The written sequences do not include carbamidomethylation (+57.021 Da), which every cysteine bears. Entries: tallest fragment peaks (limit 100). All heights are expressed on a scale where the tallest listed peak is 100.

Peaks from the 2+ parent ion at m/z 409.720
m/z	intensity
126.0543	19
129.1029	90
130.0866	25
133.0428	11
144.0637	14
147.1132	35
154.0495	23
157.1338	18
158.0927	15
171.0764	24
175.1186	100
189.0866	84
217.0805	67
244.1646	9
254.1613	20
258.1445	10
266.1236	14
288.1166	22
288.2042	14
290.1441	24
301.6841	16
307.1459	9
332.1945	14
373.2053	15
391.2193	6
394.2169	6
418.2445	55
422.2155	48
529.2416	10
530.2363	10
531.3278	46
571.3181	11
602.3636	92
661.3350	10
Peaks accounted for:
175.1186,y1
290.1441,y2
418.2445,y3
531.3278,y4
602.3636,y5
301.6841,y5++
217.0805,b2
288.1166,b3
158.0927,y1-NH3
189.0866,a2
Match: SEALKDR
How sure: very strong
Next best: none in contention
Chemical formula: C33H59N11O13
Theoretical neutral mass: 817.4294 Da
Backbone bonds with an ion: 5 of 6
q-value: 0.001
Observed mass: 817.425 Da

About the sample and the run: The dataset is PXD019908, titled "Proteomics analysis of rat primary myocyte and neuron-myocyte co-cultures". Sample: Rattus norvegicus. Experimental condition: material: neonatal cardiomyocyte and sympathetic neuron co-culture cells; treatment: co-culture with sympathetic stellate neurons. The protease used was trypsin. Spectrometer: Q Exactive.